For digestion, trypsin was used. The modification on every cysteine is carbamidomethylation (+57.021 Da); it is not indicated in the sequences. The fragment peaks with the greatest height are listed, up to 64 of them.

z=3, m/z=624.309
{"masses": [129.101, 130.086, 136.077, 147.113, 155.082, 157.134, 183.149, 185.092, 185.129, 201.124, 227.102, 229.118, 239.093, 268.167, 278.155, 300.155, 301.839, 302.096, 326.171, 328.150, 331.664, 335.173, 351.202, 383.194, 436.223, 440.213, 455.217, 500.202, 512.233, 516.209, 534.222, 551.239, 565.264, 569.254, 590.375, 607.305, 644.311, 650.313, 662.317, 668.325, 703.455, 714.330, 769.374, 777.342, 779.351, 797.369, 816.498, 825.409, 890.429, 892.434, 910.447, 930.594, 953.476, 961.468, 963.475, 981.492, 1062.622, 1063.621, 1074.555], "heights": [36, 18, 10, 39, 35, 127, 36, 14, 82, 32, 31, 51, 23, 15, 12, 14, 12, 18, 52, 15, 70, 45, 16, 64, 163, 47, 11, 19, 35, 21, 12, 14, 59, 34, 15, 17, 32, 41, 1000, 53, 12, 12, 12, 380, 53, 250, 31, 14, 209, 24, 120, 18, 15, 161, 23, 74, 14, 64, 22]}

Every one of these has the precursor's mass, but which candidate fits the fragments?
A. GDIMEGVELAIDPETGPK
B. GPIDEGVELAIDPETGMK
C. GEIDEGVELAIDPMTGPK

B, peptide GPIDEGVELAIDPETGMK. The b and y ion matches total 1 for A, 20 for B and 2 for C.

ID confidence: 99%
Fragment annotation: [(129.101, "y1-H2O"), (130.086, "y1-NH3"), (147.113, "y1"), (155.082, "b2"), (157.134, "internal-LA-CO"), (185.129, "internal-LA"), (201.124, "internal-ID-CO"), (227.102, "internal-PE"), (229.118, "internal-ID"), (268.167, "b3"), (278.155, "y2"), (300.155, "internal-AID"), (302.096, "internal-DEG"), (326.171, "internal-PID"), (328.150, "internal-PET"), (331.664, "y6²⁺"), (335.173, "y3"), (383.194, "b4"), (436.223, "y4"), (455.217, "internal-PIDE"), (512.233, "b5"), (516.209, "internal-PETGM"), (551.239, "b6-H2O"), (565.264, "y5"), (569.254, "b6"), (644.311, "y6-H2O"), (650.313, "b7-H2O"), (662.317, "y6"), (668.325, "b7"), (769.374, "a8"), (777.342, "y7"), (779.351, "b8-H2O"), (797.369, "b8"), (890.429, "y8"), (892.434, "b9-H2O"), (910.447, "b9"), (961.468, "y9"), (963.475, "b10-H2O"), (981.492, "b10"), (1074.555, "y10")]